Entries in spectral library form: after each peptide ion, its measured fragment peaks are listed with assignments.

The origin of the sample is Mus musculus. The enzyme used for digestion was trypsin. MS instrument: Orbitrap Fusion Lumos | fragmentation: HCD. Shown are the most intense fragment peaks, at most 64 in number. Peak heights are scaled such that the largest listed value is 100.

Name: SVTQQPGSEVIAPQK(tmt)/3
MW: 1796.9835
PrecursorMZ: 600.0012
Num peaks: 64
141.102 7
159.113 30 a2
169.097 4 b2-H2O
178.202 47
187.107 18 b2
195.076 5
199.071 7
216.098 6
224.103 6 internal PGS-H2O
226.118 8 internal QP
230.113 26 internal TQ
230.170 36 cleaved tag
236.103 9
239.113 5
242.113 7 internal PGS
247.140 5
257.124 8 internal QQ
270.144 5 b3-H2O
288.155 8 b3
292.684 17 y3-NH3^2+
301.197 71 y3^2+
325.150 8
335.135 8
341.145 6
343.161 5
353.145 14
358.172 16 internal TQQ
371.156 31 internal PGSE
376.276 100 y1
378.182 4
398.203 6 b4-H2O
416.214 8 b4
433.240 5
442.229 13
452.214 7
453.706 8
470.224 21 internal PGSEV
487.308 21 y2-NH3
504.334 67 y2
526.261 10 b5-H2O
544.272 21 b5
547.737 6
555.314 5
567.268 7
568.478 5
576.275 30
576.355 6
583.307 5 internal PGSEVI
672.424 51 y4
691.381 6
728.321 7
776.274 6
785.508 12 y5
792.430 12
792.950 5
828.390 5
896.409 9 b9-H2O
897.410 10 b9-H2O iso1
912.423 5
914.420 11 b9
915.424 14
995.481 5 b10-H2O
1013.490 7 b10
1014.493 9 b10 iso1
Conf.: 0.99